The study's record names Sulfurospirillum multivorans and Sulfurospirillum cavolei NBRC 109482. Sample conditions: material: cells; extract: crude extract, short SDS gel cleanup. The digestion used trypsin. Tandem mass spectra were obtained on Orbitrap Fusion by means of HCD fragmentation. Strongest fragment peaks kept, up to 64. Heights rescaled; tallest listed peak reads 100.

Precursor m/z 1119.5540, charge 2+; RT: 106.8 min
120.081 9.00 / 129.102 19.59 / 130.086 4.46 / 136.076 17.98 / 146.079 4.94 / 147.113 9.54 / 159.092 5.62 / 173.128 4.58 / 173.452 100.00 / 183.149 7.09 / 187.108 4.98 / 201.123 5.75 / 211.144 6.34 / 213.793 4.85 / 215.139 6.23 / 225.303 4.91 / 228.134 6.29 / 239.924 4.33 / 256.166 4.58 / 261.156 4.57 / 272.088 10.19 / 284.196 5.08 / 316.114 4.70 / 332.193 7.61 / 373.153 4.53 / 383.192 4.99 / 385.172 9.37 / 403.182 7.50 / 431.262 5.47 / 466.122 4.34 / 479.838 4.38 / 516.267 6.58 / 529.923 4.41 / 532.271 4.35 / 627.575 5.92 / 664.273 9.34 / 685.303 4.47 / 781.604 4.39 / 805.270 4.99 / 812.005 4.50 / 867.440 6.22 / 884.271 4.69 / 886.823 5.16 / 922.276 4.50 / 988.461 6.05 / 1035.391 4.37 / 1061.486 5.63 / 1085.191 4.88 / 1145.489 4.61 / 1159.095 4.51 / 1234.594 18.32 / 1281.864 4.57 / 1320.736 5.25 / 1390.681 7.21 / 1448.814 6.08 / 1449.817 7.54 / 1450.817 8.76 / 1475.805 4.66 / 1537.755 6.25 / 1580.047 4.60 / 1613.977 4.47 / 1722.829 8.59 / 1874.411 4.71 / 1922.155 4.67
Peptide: DSSLIGQFGVGFYSAFMVANK - 99%
Elemental formula: C103H152N24O30S; Theoretical neutral mass: 2237.0827 Da; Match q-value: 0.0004; Taxon: Sulfurospirillum multivorans; Measured neutral mass: 2237.093 Da
Peak labels:
120.081 9.00 "imm(F)" / 129.102 19.59 "y1-H2O" / 130.086 4.46 "y1-NH3" / 136.076 17.98 "imm(Y)" / 146.079 4.94 "?" / 147.113 9.54 "y1" / 159.092 5.62 "?" / 173.128 4.58 "?" / 173.452 100.00 "?" / 183.149 7.09 "?" / 187.108 4.98 "?" / 201.123 5.75 "?" / 211.144 6.34 "?" / 213.793 4.85 "?" / 215.139 6.23 "?" / 225.303 4.91 "?" / 228.134 6.29 "?" / 239.924 4.33 "?" / 256.166 4.58 "?" / 261.156 4.57 "y2" / 272.088 10.19 "b3-H2O" / 284.196 5.08 "internal LIG" / 316.114 4.70 "?" / 332.193 7.61 "y3" / 373.153 4.53 "?" / 383.192 4.99 "?" / 385.172 9.37 "b4-H2O" / 403.182 7.50 "b4" / 431.262 5.47 "y4" / 466.122 4.34 "?" / 479.838 4.38 "?" / 516.267 6.58 "b5" / 529.923 4.41 "?" / 532.271 4.35 "?" / 627.575 5.92 "?" / 664.273 9.34 "?" / 685.303 4.47 "?" / 781.604 4.39 "?" / 805.270 4.99 "?" / 812.005 4.50 "?" / 867.440 6.22 "y8" / 884.271 4.69 "?" / 886.823 5.16 "?" / 922.276 4.50 "?" / 988.461 6.05 "?" / 1035.391 4.37 "?" / 1061.486 5.63 "?" / 1085.191 4.88 "?" / 1145.489 4.61 "?" / 1159.095 4.51 "?" / 1234.594 18.32 "y11" / 1281.864 4.57 "?" / 1320.736 5.25 "?" / 1390.681 7.21 "y13" / 1448.814 6.08 "?" / 1449.817 7.54 "?" / 1450.817 8.76 "?" / 1475.805 4.66 "?" / 1537.755 6.25 "y14" / 1580.047 4.60 "?" / 1613.977 4.47 "?" / 1722.829 8.59 "y16" / 1874.411 4.71 "?" / 1922.155 4.67 "?"